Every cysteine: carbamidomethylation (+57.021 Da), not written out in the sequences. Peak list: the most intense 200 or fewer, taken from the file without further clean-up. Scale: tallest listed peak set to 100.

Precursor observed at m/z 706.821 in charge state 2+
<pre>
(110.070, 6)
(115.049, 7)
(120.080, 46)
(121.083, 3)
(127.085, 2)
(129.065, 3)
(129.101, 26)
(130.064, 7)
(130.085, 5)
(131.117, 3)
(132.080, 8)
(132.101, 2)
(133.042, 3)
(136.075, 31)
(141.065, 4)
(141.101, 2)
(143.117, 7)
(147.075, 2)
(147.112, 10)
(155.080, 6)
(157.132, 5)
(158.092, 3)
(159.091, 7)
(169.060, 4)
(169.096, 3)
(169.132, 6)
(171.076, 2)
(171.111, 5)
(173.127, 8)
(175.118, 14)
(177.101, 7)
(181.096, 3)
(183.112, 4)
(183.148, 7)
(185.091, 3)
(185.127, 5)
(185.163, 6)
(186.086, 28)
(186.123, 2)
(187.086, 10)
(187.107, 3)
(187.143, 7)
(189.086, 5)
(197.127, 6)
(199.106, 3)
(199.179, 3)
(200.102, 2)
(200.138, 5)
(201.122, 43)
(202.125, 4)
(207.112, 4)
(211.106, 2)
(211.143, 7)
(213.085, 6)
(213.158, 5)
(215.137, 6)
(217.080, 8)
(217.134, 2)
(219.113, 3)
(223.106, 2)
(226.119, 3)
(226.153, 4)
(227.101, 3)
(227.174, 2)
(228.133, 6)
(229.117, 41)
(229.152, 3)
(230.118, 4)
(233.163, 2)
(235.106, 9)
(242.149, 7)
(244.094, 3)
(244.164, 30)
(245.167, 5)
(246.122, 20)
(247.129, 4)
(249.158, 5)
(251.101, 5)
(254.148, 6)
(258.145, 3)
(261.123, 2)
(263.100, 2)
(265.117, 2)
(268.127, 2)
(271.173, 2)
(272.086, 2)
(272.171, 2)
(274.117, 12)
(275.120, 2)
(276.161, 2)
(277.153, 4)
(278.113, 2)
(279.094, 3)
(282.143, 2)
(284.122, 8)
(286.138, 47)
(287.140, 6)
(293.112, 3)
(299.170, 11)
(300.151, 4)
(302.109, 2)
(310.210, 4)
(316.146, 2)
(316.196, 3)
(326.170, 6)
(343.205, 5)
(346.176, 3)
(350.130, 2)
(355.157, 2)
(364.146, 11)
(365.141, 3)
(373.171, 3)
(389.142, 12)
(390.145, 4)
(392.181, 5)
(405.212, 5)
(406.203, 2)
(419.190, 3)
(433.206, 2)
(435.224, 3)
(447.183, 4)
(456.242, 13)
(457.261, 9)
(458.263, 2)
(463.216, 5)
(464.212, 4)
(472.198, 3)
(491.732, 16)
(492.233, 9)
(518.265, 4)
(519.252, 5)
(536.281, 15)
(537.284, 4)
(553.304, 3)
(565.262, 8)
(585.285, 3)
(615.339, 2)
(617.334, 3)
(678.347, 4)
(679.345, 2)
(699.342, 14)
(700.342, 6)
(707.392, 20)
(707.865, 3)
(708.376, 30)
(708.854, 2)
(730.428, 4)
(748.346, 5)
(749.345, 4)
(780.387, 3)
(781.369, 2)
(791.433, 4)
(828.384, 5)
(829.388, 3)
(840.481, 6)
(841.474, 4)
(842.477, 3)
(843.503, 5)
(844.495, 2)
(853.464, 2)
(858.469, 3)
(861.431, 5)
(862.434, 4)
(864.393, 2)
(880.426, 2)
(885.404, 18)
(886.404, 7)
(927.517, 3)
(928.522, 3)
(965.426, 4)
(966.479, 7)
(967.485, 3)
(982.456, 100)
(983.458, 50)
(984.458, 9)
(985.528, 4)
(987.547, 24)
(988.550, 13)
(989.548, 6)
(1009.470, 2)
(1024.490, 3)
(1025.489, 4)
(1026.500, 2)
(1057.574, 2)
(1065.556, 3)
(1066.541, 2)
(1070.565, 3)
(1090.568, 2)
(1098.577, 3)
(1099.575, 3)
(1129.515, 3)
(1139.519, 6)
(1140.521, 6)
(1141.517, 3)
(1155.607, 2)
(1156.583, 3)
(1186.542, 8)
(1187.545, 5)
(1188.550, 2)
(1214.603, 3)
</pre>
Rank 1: SWDYLYEPDPK
Chance of being right: 0.99
Share of listed intensity explained: 16% | Bonds covered: 8 of 10 | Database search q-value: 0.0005 | Neutral mass: 1411.627 Da
Matched peaks: 129.101 (y1-H2O+), 130.085 (y1-NH3+), 136.075 (imm. Y), 147.112 (y1+), 159.091 (imm. W), 226.153 (y2-H2O+), 244.164 (y2+), 245.167 (y2+ M+1), 246.122 (a2+), 274.117 (b2+), 275.120 (b2+ M+1), 389.142 (b3+), 390.145 (b3+ M+1), 456.242 (y4+), 585.285 (y5+), 748.346 (y6+), 749.345 (y6+ M+1), 861.431 (y7+), 862.434 (y7+ M+1), 1024.490 (y8+), 1139.519 (y9+), 1140.521 (y9+ M+1), 1141.517 (y9+ M+2)

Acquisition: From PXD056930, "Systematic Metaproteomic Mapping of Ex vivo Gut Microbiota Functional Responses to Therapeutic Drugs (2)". Sample details: organism: human gut metagenome; material: feces (ex vivo cultured gut microbiota). Peptides were produced with trypsin as the protease. Fragment spectra were generated by HCD and measured on Orbitrap Exploris 480.